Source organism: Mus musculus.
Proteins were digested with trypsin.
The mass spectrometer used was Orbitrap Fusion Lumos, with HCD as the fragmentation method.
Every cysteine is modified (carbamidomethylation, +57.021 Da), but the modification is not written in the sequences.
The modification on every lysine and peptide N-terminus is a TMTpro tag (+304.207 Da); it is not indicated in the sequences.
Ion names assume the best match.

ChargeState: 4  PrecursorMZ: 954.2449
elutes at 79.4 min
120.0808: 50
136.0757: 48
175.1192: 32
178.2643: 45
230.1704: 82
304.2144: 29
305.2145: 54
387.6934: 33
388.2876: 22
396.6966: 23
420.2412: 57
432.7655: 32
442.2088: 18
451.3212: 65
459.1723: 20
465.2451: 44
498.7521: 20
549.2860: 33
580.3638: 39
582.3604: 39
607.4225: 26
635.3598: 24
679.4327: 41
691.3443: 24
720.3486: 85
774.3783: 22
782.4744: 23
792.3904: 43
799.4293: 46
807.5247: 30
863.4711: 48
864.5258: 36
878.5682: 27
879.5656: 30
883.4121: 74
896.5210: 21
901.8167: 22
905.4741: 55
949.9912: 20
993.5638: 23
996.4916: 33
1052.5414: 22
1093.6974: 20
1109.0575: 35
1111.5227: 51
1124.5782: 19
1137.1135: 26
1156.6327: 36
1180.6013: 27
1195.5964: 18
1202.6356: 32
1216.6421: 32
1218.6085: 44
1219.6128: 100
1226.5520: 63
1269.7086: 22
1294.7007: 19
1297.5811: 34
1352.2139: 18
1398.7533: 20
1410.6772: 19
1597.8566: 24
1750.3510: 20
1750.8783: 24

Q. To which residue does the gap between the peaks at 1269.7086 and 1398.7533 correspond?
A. It works out to 129.0447, which fits glutamate (E) (residue mass 129.0426).

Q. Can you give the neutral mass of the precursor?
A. Evaluating 4 × (m/z − 1.00728) gives 3812.950 Da.

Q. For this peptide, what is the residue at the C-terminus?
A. R = arginine.

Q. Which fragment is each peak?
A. y1 +R at 175.1192, y2 +K at 607.4225, y2++ at 304.2144, y5 +AGE at 864.5258, y5++ at 432.7655, y6 +E at 993.5638, y7 +Y at 1156.6327, y8 +L at 1269.7086, y8++ at 635.3598, y9 +E at 1398.7533, y11 +AQ at 1597.8566, y11++ at 799.4293, y14++ +KQD at 1137.1135, y15++ +M at 1202.6356, y17++ +AL at 1294.7007, y17+++ at 863.4711, y18++ +D at 1352.2139, y18+++ at 901.8167, b1 +D at 420.2412, b2 +E at 549.2860, b4 +GN at 720.3486, b5 +Y at 883.4121, b6 +L at 996.4916, b7 +D at 1111.5227, b8 +D at 1226.5520, b9 +A at 1297.5811, b10 +L at 1410.6772, b14++ at 1109.0575, precursor-NH3++++ at 949.9912, imm. Y at 136.0757, cleaved tag at 305.2145

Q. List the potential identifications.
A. DEGNYLDDALMKQDAQELYEAGEKR - 0.99

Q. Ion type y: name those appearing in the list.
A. y1, y2, y5, y6, y7, y8, y9, y11, y14, y15, y17 and y18.